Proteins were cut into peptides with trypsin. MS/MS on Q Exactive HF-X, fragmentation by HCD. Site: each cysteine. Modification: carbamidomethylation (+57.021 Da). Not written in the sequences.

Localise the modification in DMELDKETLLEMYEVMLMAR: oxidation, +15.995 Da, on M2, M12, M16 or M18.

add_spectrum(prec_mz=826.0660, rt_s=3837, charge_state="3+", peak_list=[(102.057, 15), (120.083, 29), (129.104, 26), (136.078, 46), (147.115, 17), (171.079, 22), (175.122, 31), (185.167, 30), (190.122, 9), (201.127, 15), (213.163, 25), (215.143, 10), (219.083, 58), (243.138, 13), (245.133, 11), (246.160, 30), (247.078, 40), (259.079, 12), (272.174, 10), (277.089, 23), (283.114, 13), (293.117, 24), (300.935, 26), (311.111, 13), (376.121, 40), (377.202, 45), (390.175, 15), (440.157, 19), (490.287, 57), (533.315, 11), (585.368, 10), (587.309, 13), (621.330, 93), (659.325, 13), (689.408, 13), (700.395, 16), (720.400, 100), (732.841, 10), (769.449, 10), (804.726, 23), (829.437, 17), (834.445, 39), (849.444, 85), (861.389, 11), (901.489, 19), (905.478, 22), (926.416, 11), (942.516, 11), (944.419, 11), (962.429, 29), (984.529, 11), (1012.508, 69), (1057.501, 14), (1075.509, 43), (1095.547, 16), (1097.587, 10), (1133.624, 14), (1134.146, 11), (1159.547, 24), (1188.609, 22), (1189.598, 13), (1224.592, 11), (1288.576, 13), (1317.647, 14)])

Localization to M12 is in line with y5 at 621.330, y6 at 720.400 and y7 at 849.444; localization to M16 is not. Evidence: y5 at 621.330, y6 at 720.400 and y7 at 849.444. Fits M12. Does not fit M18. Agreement with b2 at 247.078, b3 at 376.121 and b9 at 1075.509 is found for M12 but not for M2. Answer: M12 (DMELDKETLLEM[Oxidation]YEVMLMAR).

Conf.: 0.99
Peak assignments: y6 720.400, y5 621.330, y7 849.444, y8 1012.508, a2 219.083, y4 490.287, Y immonium 136.078, y3 377.202, b9 1075.509, b3 376.121, b2 247.078, y1 175.122, y2 246.160, b8 962.429, int YE 293.117, y9 1159.547, int EM[Oxidation] 277.089, int EM[Oxidation]Y 440.157, y9-CH4SO 1095.547, E immonium 102.057, int LEM[Oxidation] 390.175, b9-H2O 1057.501, b11 1317.647, b11++ 659.325, int EL 243.138, int M[Oxidation]Y-CO 283.114, int M[Oxidation]Y 311.111, int EM[Oxidation]-H2O 259.079, b8-H2O 944.419, int ML 245.133, y10-CH4SO 1224.592, int TL 215.143, b12++ 732.841